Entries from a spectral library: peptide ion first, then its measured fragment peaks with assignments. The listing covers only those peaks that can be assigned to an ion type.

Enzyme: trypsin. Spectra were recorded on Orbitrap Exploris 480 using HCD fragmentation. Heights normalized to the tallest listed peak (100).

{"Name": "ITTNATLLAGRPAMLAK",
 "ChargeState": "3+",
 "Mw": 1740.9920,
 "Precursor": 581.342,
 "ms2": [[129.103,100,"y1-H2O"],[218.151,55,"y2"],[764.943,40,"y15++ iso1"],[187.145,35,"a2"],[764.447,31,"y15++"],[147.114,29,"y1"],[815.468,24,"y16++ iso1"],[215.141,23,"b2"],[914.525,23,"y9"],[656.894,22,"y13++"],[814.969,20,"y16++"],[621.377,20,"y12++"],[130.087,19,"y1-NH3"],[1027.608,19,"y10"],[714.420,19,"y14++ iso1"],[713.919,16,"y14++"],[843.489,11,"y8"],[388.187,10,"internal-TTNA"],[197.130,10,"b2-H2O"],[570.853,9,"y11++"],[1140.711,8,"y11"]]}
Reliability: 99%

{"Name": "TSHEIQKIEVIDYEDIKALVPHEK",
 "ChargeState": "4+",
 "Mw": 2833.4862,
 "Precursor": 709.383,
 "ms2": [[129.103,100,"y1-H2O"],[510.270,73,"y4"],[793.467,50,"y7"],[662.363,44,"y22++++"],[778.907,44,"b13++"],[696.339,35,"b6"],[949.500,30,"y16++"],[662.614,29,"y22++++ iso1"],[517.824,29,"y9++"],[900.949,28,"b15++"],[469.262,25,"b8++"],[705.125,24,"parent-NH3++++"],[722.420,23,"y6"],[835.445,22,"y14++"],[568.276,22,"b5"],[533.787,21,"b9++"],[884.980,21,"y15++"],[461.286,21,"y8++"],[110.072,21,"H immonium"],[824.431,19,"b7"],[704.878,18,"parent-H2O++++"],[455.192,18,"b4"],[882.816,16,"y22+++"],[921.556,16,"y8"],[326.148,15,"b3"],[136.076,14,"Y immonium"],[147.114,14,"y1"],[460.257,14,"b8-H2O++"],[684.380,13,"y23++++ iso1"],[412.721,13,"b7++"],[684.125,12,"y23++++"],[837.127,12,"y21+++"],[807.401,12,"b7-NH3"],[235.121,12,"internal-PH"],[721.394,11,"y12++"]]}
Reliability: 99%

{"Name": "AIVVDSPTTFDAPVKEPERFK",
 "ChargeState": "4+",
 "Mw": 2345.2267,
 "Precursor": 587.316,
 "ms2": [[157.134,100,"a2"],[185.129,54,"b2"],[171.150,50,"internal-VV-CO"],[982.496,36,"y17++"],[881.468,36,"y15++"],[782.414,32,"y13++"],[676.381,27,"y5"],[731.891,23,"y12++"],[832.941,21,"y14++"],[600.843,20,"y10++"],[658.359,20,"y11++"],[823.943,20,"y14-H2O++"],[129.103,19,"y1-H2O"],[199.145,19,"internal-VV"],[565.328,19,"y9++"],[924.986,18,"y16++"],[284.198,16,"b3"],[1129.644,16,"y9"],[120.081,15,"F immonium"],[169.134,15,"internal-PV-CO"],[805.424,14,"y6"],[973.487,12,"y17-H2O++"],[314.174,11,"internal-VVD"],[1200.676,10,"y10"],[215.104,8,"internal-VD"],[197.129,8,"internal-PV"],[872.465,7,"y15-H2O++"],[933.523,7,"y7"],[1032.036,6,"y18++"],[147.114,5,"y1"]]}
Reliability: 99%

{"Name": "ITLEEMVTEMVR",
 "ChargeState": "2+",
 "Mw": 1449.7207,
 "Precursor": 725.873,
 "ms2": [[1123.523,100,"y9"],[994.484,95,"y8"],[635.317,86,"y5"],[215.141,82,"b2"],[1236.601,79,"y10"],[187.145,77,"a2"],[865.430,74,"y7"],[734.395,68,"y6"],[197.130,53,"b2-H2O"],[310.215,41,"b3-H2O"],[1105.493,25,"y9-H2O"],[243.135,24,"internal-LE"],[405.238,20,"y3"],[534.275,18,"y4"]]}
Reliability: 99%

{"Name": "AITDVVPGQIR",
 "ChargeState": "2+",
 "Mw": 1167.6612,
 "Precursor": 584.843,
 "ms2": [[570.339,100,"y5"],[669.409,46,"y6"],[984.554,40,"y9"],[157.134,35,"a2"],[768.478,21,"y7"],[185.129,21,"b2"],[883.504,18,"y8"],[316.152,17,"internal-TDV"],[101.071,16,"Q immonium"],[401.205,10,"b4"],[500.276,8,"b5"],[217.083,6,"internal-TD"],[553.311,6,"y5-NH3"],[286.177,5,"b3"],[175.120,5,"y1"],[472.277,5,"a5"],[473.287,5,"y4"],[482.264,4,"b5-H2O"],[383.195,4,"b4-H2O"],[169.135,4,"internal-VP-CO"],[254.152,4,"internal-VPG"],[197.131,3,"internal-VP"],[285.675,3,"y5++"],[415.221,3,"internal-TDVV"],[330.170,3,"internal-ITD"],[429.235,2,"internal-ITDV"],[288.203,2,"y2"]]}
Reliability: 99%